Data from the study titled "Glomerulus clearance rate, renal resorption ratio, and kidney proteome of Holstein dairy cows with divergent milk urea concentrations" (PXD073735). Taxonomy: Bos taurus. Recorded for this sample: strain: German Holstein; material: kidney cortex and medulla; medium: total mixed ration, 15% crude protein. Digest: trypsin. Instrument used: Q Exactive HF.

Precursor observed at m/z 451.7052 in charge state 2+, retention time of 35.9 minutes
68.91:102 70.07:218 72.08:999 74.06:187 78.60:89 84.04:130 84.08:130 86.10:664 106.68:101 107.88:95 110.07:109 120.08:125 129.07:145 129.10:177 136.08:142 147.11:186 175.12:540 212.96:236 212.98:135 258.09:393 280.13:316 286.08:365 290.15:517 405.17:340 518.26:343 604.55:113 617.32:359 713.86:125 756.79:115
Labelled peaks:
175.12: y1+
290.15: y2+
405.17: y3+
518.26: y4+
617.32: y5+
286.08: b2+
84.04: a1+
258.09: a2+
72.08: imm(V)
86.10: imm(L/I)
Best hit: [-17.0265]-QC[+71.0371]VIDDR (firm, 99%)
Modified residues: cyclisation to pyroglutamate on the N-terminus and propionamide on C2
Calculated mass: 901.3964 Da
Error: -0.6 ppm
Backbone bonds with an ion: 5 of 6
Source protein: RAS related 2 (RRAS2, A5PKL2)
Location: 54-60
Taxon: Bos taurus
Precursor neutral mass: 901.396 Da